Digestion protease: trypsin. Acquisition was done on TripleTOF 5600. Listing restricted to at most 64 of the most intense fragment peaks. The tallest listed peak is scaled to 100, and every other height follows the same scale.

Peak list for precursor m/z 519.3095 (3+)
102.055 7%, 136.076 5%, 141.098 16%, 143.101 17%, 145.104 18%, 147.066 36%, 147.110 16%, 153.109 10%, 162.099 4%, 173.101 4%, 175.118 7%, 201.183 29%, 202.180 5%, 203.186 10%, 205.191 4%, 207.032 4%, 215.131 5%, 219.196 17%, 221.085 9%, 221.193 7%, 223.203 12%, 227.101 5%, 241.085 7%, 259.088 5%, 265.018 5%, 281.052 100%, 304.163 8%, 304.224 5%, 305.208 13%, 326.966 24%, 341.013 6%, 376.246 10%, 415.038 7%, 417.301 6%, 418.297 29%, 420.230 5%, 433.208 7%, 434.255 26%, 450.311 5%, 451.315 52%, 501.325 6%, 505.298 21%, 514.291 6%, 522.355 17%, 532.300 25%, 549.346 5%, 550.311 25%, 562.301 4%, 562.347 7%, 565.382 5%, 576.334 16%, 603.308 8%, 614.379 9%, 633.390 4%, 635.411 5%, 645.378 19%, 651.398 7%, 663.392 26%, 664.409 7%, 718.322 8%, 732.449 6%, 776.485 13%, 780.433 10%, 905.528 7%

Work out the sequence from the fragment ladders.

The precursor ion at m/z 519.3095 carries charge 3+, so its neutral mass is 1554.907 Da.

y fragments, read from the C-terminus, starting with one water and one proton (19.018):
y1 451.315: +432.297 = K(+304.21)
y2 522.355: +71.040 = A
y3 651.398: +129.043 = E
y4 780.433: +129.035 = E
From: last y ion; to: whole peptide (MH+); difference: 775.48 = residues left unassigned

b series, reading in from the N-terminus, initial value a proton (1.007):
b1 376.246: +375.239 = A with the terminal +304.21
b3 550.311: +174.065 = a mass that would fit S + S
b4 663.392: +113.081 = L/I
b5 776.485: +113.093 = L/I
b6 905.528: +129.043 = E
Delta (MH+ - H2O - last b): 632.38 = residues left unassigned

Putting the steps together: (itraq8)-A[174.065]LLEEAK(itraq8). This is not a full sequence. Any L could be I.

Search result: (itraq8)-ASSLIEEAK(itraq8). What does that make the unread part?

174.065 Da is SS, whose residues add up to 174.064.
The peptide's calculated mass is 1554.908 Da.

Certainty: 0.99
Interpreted peaks: 451.32 (y1), 522.36 (y2), 651.40 (y3), 780.43 (y4), 376.25 (b1), 550.31 (b3), 663.39 (b4), 776.49 (b5), 905.53 (b6), 633.39 (y3-H2O), 532.30 (b3-H2O), 645.38 (b4-H2O), 102.06 (Imm-E)